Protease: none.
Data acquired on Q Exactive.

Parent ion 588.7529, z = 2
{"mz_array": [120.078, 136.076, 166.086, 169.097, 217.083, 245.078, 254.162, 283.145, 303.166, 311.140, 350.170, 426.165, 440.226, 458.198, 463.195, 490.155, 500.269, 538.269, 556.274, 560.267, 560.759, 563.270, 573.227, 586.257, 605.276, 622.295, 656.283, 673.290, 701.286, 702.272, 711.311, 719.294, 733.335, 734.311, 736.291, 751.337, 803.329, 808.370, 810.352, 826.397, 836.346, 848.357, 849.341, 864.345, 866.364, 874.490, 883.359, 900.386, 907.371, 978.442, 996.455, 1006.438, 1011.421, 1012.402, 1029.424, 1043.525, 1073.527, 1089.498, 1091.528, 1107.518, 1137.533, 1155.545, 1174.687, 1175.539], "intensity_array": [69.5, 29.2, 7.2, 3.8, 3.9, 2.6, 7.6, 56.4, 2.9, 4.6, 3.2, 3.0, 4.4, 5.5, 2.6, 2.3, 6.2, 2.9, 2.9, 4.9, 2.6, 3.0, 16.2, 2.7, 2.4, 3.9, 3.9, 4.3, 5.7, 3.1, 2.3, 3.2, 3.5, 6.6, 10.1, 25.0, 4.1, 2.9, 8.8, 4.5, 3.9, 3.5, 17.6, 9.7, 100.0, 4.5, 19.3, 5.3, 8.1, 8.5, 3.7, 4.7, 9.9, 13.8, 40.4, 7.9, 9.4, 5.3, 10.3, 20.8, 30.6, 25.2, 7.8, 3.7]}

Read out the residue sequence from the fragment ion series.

The precursor m/z of 588.7529 at charge 2+ translates to a neutral mass of 1175.491 Da.

From the C-terminus, the y series, with water plus one proton (19.018) as its origin:
y1 166.086: +147.068 = F
y(n) 622.295: +456.209 = a gap that this step does not resolve
y(n) 751.337: +129.042 = E
y(n) 866.364: +115.027 = D
y(n) 1029.424: +163.060 = Y
Remainder from the last y ion to MH+: 147.07 = F

Take a proton (1.007) as the start and read the b series from the N-terminus:
b2 311.140: +310.133 = perhaps F + Y (order unknown)
b3 426.165: +115.025 = D
b5 711.311: +285.146 = perhaps E + R, or V + W (order unknown)
b7 883.359: +172.048 = perhaps D + G (order unknown)
b8 1011.421: +128.062 = Q
Between the last b ion and the whole peptide (MH+ - H2O): 147.07 = F

Between the cleavages of b 711.311 and y 622.295, by the precursor mass: 156.10 = R

Partial sequence: FYDER(172.048 Da)QF.

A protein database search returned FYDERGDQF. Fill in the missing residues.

Gap 172.048 -> GD (172.048)
Calculated mass 1175.488 Da; observed 1175.491 Da.

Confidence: 99%
Fragment matches: 136.076: Imm-Y, 166.086: y1, 217.083: int(DE-CO), 245.078: int(DE), 283.145: a2, 311.140: b2, 426.165: b3, 458.198: int(DERG), 622.295: y5, 711.311: b5, 734.311: y6-NH3, 751.337: y6, 848.357: y7-H2O, 849.341: y7-NH3, 866.364: y7, 883.359: b7, 1011.421: b8, 1012.402: y8-NH3, 1029.424: y8